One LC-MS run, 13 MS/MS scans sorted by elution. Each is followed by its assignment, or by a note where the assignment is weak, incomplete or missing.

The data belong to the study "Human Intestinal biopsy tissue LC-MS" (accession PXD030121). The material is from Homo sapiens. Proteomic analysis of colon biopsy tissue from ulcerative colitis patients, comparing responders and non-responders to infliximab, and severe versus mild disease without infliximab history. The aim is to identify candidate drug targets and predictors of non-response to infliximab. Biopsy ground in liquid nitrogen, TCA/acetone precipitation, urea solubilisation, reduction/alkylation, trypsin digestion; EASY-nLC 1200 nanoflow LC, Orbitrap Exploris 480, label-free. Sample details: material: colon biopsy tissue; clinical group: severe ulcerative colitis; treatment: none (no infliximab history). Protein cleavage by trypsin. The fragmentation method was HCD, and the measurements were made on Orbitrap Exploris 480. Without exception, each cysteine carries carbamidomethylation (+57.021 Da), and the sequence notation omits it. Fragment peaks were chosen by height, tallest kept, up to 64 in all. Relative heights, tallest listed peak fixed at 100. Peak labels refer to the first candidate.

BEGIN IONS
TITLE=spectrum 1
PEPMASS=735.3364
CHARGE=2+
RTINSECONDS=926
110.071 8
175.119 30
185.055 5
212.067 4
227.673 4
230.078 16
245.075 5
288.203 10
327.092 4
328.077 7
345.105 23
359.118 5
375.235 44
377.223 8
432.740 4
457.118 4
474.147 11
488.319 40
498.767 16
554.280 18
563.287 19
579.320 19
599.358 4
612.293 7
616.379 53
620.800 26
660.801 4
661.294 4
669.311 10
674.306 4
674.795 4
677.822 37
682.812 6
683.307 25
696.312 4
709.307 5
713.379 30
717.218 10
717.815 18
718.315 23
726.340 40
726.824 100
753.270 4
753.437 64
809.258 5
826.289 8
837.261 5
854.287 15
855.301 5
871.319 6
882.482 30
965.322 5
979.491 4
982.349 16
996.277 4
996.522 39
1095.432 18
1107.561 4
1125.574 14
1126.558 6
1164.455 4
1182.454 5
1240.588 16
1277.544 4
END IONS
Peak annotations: 110.071 imm(H); 175.119 y1; 212.067 b2-H2O; 230.078 b2; 245.075 DE internal; 288.203 y2; 327.092 b3-H2O; 328.077 b3-NH3; 345.105 b3; 359.118 NDE internal; 375.235 y3; 377.223 y6^2; 432.740 y7-H2O^2; 457.118 b4-NH3; 474.147 b4; 488.319 y4; 498.767 y8^2; 554.280 y9-H2O^2; 563.287 y9^2; 599.358 y5-NH3; 612.293 y10-NH3^2; 616.379 y5; 620.800 y10^2; 669.311 y11-NH3^2; 677.822 y11^2; 726.824 precursor-NH3^2; 753.437 y6; 837.261 b7-NH3; 854.287 b7; 882.482 y7; 965.322 b8-NH3; 979.491 y8-NH3; 982.349 b8; 996.522 y8; 1095.432 b9; 1107.561 y9-H2O; 1125.574 y9; 1164.455 b10-H2O; 1240.588 y10; 1277.544 b11-H2O
What it could be:
#1 DNDENEHQLSLR [secure, 99%]

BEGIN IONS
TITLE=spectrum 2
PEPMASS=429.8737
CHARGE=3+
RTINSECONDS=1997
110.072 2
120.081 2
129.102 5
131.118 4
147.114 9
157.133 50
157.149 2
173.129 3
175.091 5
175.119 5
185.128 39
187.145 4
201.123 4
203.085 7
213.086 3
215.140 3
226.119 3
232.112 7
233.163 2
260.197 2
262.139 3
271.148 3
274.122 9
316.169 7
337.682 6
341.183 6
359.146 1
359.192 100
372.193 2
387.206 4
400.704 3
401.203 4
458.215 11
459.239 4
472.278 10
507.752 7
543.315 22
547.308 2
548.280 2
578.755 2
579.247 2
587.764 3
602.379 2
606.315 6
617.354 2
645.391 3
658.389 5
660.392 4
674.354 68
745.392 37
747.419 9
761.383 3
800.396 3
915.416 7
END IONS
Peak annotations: 110.072 imm(H); 120.081 imm(F); 175.119 y1; 274.122 b2; 372.193 y5^2; 400.704 y6^2; 458.215 y7^2; 507.752 y8^2; 579.247 y9-NH3^2; 587.764 y9^2; 606.315 y4; 800.396 y6; 915.416 y7
What it could be:
#1 LCVN[Deamidated]GHFFHR [probable, 90%]

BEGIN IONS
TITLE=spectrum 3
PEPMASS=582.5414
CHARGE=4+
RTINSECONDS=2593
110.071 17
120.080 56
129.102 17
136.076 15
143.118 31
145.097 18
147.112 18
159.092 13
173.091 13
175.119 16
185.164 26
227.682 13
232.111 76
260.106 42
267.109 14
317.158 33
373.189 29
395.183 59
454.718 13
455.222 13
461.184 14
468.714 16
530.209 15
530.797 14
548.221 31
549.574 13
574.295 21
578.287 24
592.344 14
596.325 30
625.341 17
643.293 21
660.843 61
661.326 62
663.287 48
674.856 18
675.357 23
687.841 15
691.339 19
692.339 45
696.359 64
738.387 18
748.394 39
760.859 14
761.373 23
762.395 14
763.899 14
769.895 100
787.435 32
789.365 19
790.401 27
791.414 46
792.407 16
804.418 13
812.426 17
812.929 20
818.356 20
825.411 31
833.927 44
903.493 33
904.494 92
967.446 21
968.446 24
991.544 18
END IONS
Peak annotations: 110.071 imm(H); 120.080 imm(F); 175.119 y1; 395.183 b7^2; 461.184 b4; 468.714 b8^2; 530.209 b5-H2O; 530.797 y8^2; 548.221 b5; 578.287 precursor-NH3^4; 596.325 y9^2; 643.293 b6-H2O; 660.843 y10^2; 687.841 y11-NH3^2; 696.359 y11^2; 761.373 y12-NH3^2; 769.895 y12^2; 789.365 b7; 825.411 y13-NH3^2; 833.927 y13^2
What it could be:
#1 GHEHSIQFAEMK[Carbamyl]LRPSNFR [probable, 85%]

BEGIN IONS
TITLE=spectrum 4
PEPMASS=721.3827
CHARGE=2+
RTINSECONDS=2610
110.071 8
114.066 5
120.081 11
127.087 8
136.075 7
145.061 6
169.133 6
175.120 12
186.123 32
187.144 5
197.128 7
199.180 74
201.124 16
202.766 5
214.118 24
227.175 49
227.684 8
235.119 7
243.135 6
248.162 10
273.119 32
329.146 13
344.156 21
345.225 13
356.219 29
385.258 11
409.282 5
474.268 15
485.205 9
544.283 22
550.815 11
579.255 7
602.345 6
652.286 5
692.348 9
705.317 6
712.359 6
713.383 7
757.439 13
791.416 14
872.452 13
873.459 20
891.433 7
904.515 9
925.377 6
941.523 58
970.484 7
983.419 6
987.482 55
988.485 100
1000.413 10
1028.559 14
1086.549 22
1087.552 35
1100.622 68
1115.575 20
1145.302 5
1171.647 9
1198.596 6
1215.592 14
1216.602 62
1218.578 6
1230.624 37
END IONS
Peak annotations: 175.120 y1; 199.180 a2; 227.175 b2; 345.225 y3; 356.219 b3; 474.268 y4; 872.452 y8; 987.482 y9; 1086.549 y10; 1215.592 y11
What it could be:
#1 LIEVN[Deamidated]GQNVEGLR [secure, 99%]

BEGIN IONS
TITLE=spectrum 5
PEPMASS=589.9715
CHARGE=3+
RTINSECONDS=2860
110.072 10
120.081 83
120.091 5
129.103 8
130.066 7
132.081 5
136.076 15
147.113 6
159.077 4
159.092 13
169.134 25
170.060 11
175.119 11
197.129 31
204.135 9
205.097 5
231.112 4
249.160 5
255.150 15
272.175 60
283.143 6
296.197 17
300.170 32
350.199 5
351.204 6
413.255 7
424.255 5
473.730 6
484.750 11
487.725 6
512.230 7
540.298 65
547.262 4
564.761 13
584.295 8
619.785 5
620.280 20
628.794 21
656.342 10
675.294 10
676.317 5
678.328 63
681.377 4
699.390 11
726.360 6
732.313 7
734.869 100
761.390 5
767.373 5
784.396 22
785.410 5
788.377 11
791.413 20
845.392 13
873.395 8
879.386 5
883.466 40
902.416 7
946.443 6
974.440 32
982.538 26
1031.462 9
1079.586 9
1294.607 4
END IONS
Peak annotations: 159.092 imm(W); 175.119 y1; 272.175 a2; 300.170 b2; 350.199 y6^2; 413.255 b3; 484.750 y9^2; 564.761 y10^2; 584.295 precursor-NH3^3; 619.785 y11-H2O^2; 620.280 y11-NH3^2; 628.794 y11^2; 678.328 y12^2; 681.377 y6-H2O; 699.390 y6; 726.360 y13-NH3^2; 734.869 y13^2; 791.413 y14^2
What it could be:
#1 WIIVQCGPDVGRPDR [secure, 98%]

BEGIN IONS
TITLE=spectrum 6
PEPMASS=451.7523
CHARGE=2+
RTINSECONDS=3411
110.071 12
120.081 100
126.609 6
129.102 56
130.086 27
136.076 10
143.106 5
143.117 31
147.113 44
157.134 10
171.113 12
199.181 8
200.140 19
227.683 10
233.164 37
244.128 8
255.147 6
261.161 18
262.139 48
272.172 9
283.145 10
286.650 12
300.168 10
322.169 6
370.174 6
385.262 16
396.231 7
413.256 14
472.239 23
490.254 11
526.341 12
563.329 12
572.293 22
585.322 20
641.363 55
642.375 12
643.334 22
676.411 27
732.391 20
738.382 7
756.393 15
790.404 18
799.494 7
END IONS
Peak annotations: 120.081 imm(F); 129.102 y1-H2O; 130.086 y1-NH3; 143.117 a2; 147.113 y1; 171.113 b2; 233.164 LF-CO internal; 244.128 y2-H2O; 261.161 LF internal; 262.139 y2; 300.168 b3-H2O; 413.256 b4-H2O; 472.239 y4; 526.341 b5-H2O; 585.322 y5; 641.363 b6; 732.391 y6; 738.382 b7-H2O; 756.393 b7
What it could be:
#1 GLFIID[Dehydrated]DK [favoured, 80%]

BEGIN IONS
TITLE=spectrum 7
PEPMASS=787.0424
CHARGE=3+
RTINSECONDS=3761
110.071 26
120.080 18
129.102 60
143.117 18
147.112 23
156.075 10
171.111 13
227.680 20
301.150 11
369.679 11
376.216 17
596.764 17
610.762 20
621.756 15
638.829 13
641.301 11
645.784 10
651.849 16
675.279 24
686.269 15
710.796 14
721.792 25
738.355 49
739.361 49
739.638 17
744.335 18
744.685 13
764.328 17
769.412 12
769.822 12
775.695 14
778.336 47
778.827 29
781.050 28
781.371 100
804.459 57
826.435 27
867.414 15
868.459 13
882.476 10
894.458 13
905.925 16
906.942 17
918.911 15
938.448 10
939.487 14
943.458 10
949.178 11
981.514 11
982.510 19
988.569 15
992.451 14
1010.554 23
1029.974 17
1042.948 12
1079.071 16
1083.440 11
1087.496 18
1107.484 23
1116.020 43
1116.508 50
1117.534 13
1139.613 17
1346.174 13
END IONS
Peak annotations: 110.071 imm(H); 120.080 imm(F); 129.102 y1-H2O; 147.112 y1; 301.150 b3; 376.216 y3; 610.762 b11^2; 638.829 y11^2; 686.269 b12^2; 721.792 b13^2; 769.822 b14-NH3^2; 778.336 b14^2; 781.050 precursor-H2O^3; 781.371 precursor-NH3^3; 804.459 y7; 905.925 y16^2; 918.911 b17^2; 988.569 y9; 992.451 b18^2; 1029.974 y18^2; 1083.440 b10; 1087.496 y19^2; 1107.484 y20-NH3^2; 1116.020 y20^2; 1139.613 y10
What it could be:
#1 KGDTFSCMVGHEALPLAFTQK, carrying a sodium ion in place of a proton (+21.982 Da) at an undetermined site [probable, 90%]

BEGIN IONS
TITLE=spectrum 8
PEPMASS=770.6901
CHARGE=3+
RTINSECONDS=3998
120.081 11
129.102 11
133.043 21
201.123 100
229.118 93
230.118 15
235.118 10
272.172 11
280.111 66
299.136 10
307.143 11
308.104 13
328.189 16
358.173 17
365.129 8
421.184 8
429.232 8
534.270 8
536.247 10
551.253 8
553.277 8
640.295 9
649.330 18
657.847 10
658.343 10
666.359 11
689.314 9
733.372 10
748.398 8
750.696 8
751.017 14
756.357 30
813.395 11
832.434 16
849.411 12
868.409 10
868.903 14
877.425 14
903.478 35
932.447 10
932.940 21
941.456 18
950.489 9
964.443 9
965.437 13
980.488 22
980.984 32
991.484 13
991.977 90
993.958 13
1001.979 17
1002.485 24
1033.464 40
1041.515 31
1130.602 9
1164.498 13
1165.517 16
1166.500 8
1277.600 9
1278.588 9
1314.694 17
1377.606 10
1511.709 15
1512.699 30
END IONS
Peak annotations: 120.081 imm(F); 129.102 y1-H2O; 133.043 a1; 280.111 a2; 307.143 y2; 308.104 b2; 365.129 b3; 421.184 y3; 429.232 SVEL internal; 534.270 y4; 551.253 y9^2; 689.314 y11^2; 849.411 y7; 964.443 y8; 993.958 b17-NH3^2; 1001.979 y17^2; 1002.485 b17^2; 1377.606 y11
What it could be:
#1 CFGGLQK[Carbamyl]VFEHDSVELNCK [probable, 85%]

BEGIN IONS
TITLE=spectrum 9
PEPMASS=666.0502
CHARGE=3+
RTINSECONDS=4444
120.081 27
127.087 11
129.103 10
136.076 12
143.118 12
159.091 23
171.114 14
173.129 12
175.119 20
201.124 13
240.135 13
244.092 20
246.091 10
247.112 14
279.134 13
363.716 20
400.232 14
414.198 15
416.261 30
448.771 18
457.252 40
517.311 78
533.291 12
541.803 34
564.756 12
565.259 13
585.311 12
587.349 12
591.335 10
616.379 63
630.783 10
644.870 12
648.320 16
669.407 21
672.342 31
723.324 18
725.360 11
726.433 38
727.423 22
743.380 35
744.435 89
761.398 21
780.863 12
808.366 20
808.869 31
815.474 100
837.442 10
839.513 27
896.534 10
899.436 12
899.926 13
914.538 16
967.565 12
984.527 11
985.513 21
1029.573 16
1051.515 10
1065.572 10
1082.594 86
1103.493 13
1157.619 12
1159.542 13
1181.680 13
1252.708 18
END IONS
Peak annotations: 127.087 b2-NH3^2; 143.118 LG-CO internal; 171.114 LG internal; 173.129 VT-CO internal; 175.119 y1; 201.124 VT internal; 244.092 GAD internal; 363.716 b6^2; 414.198 DVAQ internal; 416.261 y4; 448.771 b8^2; 517.311 y5; 533.291 b10-NH3^2; 541.803 b10^2; 591.335 b11^2; 616.379 y6; 669.407 b5; 726.433 b6; 727.423 y7-NH3; 744.435 y7; 815.474 y8; 839.513 b7; 896.534 b8; 914.538 y9; 967.565 b9; 1029.573 y10; 1065.572 b10-NH3; 1082.594 b10; 1157.619 y12; 1181.680 b11; 1252.708 b12
What it could be:
#1 RLDK[Carbamyl]LGLGADVAQVTGALR [probable, 90%]

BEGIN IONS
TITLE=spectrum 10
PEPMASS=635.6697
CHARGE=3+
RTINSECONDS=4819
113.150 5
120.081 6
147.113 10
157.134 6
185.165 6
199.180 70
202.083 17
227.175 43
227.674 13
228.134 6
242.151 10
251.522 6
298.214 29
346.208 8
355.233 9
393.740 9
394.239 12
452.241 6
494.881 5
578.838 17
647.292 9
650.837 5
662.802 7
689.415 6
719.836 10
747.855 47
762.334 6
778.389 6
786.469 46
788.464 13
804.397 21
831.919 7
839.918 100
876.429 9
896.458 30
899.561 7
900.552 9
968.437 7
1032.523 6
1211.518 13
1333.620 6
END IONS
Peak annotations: 147.113 y1; 199.180 a2; 227.175 b2; 228.134 IN internal; 242.151 AIG internal; 298.214 b3; 346.208 y3; 355.233 LAIG internal; 647.292 y6; 662.802 y12^2; 747.855 y14^2; 804.397 y15^2; 839.918 y16^2; 896.458 y17^2; 968.437 y9; 1211.518 y11
What it could be:
#1 ILAIGLINEALDEGDAQK and a sodium ion in place of a proton (+21.982 Da), position not fixed by the fragments [probable, 90%]

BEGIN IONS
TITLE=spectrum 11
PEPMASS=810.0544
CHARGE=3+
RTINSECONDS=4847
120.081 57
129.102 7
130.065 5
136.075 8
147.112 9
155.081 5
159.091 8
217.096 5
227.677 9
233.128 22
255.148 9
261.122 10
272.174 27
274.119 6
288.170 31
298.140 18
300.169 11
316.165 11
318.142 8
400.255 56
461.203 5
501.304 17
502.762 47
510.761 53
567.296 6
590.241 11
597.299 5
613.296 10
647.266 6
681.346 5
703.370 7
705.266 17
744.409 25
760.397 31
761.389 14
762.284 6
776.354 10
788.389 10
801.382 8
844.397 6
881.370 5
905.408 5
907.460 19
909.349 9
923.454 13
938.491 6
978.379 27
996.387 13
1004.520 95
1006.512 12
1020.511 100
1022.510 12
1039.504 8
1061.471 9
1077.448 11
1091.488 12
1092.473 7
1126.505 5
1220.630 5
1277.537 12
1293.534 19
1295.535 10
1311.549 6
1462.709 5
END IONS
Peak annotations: 120.081 imm(F); 129.102 y1-H2O; 136.075 imm(Y); 147.112 y1; 155.081 PG internal; 159.091 imm(W); 233.128 PY-CO internal; 261.122 PY internal; 272.174 a2; 298.140 PAE internal; 300.169 b2; 318.142 PYG internal; 400.255 y4; 461.203 PAEY internal; 501.304 y5; 510.761 y9^2; 567.296 y10^2; 590.241 PAEYE internal; 597.299 b5; 703.370 y6; 705.266 PAEYED internal; 760.397 y7; 923.454 y8; 1020.511 y9; 1061.471 b9; 1220.630 y11; 1277.537 b11-H2O; 1295.535 b11
What it could be:
#1 WLPAEYEDGFSLPYGW[Oxidation]TPGVK [outside chance, 30%]
#2 WLP[Oxidation]AEYEDGFSLPYGWTPGVK [outside chance, 25%]
#3 W[Oxidation]LPAEYEDGFSLPYGWTPGVK [outside chance, 20%]

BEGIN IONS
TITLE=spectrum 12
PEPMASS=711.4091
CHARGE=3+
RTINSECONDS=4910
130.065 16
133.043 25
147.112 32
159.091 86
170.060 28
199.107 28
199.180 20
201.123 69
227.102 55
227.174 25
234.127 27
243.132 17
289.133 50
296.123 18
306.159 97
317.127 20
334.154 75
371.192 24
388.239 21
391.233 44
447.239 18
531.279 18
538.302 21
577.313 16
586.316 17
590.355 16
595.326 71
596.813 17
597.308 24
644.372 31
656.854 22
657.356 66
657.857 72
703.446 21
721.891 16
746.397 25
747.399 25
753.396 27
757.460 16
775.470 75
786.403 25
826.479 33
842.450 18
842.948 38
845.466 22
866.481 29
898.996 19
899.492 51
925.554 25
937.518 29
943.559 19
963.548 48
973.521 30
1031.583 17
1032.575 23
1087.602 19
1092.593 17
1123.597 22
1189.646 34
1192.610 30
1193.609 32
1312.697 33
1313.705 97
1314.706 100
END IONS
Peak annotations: 147.112 y1; 388.239 y7^2; 586.316 y11-H2O^2; 595.326 y11^2; 644.372 b5; 757.460 b6; 775.470 y7; 826.479 b7-H2O; 842.948 b15-H2O^2; 925.554 b8-H2O; 943.559 b8; 963.548 y9; 1092.593 y10; 1189.646 y11
What it could be:
#1 LPYK[Carbamyl]VLSVPESTPFTAVLK [uncertain, 40%]

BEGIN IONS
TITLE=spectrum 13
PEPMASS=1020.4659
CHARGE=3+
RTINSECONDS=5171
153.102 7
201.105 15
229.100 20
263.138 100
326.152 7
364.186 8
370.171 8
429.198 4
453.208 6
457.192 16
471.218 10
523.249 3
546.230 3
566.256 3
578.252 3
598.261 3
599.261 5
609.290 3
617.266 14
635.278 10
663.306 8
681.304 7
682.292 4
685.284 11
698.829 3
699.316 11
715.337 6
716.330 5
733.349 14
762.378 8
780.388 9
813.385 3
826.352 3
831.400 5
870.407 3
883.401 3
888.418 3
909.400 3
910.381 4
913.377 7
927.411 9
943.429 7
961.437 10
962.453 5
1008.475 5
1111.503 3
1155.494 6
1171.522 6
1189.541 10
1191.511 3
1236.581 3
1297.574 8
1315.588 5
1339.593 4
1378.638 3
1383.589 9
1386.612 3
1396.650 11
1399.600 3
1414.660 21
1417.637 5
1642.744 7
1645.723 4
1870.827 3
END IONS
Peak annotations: 201.105 PM-CO internal; 229.100 PM internal; 263.138 y2; 326.152 PMP internal; 364.186 y3; 370.171 PSAN internal; 457.192 PMPM internal; 471.218 PSANT internal; 523.249 PVGGPD internal; 546.230 b7-H2O; 598.261 PMPSAN internal; 617.266 b8-H2O; 635.278 b8; 685.284 PMPMPM internal; 715.337 y7-H2O; 716.330 y7-NH3; 733.349 y7; 813.385 b10-H2O; 831.400 b10; 870.407 b11-H2O; 888.418 b11; 943.429 y9-H2O; 961.437 y9; 1171.522 y11-H2O; 1189.541 y11; 1297.574 b16-H2O; 1315.588 b16; 1396.650 b17-H2O; 1399.600 y13-H2O; 1414.660 b17; 1417.637 y13; 1642.744 b19; 1645.723 y15; 1870.827 b21
What it could be:
#1 GGSGGFTAPVGGPDGTVPMPMPMPMPSANTPF [probable, 90%]